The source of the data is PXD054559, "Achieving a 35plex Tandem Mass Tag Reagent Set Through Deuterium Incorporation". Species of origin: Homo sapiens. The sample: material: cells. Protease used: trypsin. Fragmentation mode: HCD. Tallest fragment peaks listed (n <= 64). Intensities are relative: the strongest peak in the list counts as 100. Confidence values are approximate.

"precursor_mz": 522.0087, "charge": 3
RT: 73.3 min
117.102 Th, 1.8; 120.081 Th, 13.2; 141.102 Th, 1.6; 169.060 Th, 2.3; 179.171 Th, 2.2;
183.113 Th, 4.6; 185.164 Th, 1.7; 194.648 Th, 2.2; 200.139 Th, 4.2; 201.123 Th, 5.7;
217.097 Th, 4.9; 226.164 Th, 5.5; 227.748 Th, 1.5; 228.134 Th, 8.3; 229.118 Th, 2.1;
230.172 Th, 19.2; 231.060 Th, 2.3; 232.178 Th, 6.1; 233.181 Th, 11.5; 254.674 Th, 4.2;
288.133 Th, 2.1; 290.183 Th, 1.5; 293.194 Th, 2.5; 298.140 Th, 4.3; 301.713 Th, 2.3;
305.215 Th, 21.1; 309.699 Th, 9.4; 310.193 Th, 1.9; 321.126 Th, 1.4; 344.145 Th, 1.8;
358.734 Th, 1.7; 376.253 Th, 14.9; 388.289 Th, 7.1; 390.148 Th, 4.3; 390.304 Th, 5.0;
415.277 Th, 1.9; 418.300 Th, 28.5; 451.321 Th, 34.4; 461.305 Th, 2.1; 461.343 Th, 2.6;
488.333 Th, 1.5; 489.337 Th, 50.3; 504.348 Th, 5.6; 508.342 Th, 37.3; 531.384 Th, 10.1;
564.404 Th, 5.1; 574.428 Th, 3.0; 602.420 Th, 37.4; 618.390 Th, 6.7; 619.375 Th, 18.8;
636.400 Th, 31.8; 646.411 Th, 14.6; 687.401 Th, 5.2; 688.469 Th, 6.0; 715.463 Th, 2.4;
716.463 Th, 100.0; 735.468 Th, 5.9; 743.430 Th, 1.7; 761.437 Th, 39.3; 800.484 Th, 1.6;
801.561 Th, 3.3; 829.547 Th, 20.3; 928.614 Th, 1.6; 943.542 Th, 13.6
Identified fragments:
  451.321 y1 +K(tmtpro)
  226.164 y1++
  508.342 y2 +G
  254.674 y2++
  636.400 y3 +Q
  735.468 y4 +V
  376.253 b1 +(tmtpro)-A
  489.337 b2 +L
  602.420 b3 +I
  716.463 b4 +N
  829.547 b5 +L
  928.614 b6 +V
  618.390 y3-H2O
  619.375 y3-NH3
  310.193 y3-NH3++
  461.343 a2
  574.428 a3
  688.469 a4
  200.139 internal IN-CO
  228.134 internal IN
  305.215 cleaved tag
Interpretation: (tmtpro)-ALINLVQGK(tmtpro)
Confidence in the match: firm, 99%
Formula: C59[13C]14H128N14[15N]4O18
Matched intensity: 61%
Protein match: Fanconi anemia group B protein (FANCB, Q8NB91)
Position in protein: 425-433
Observed mass: 1563.004 Da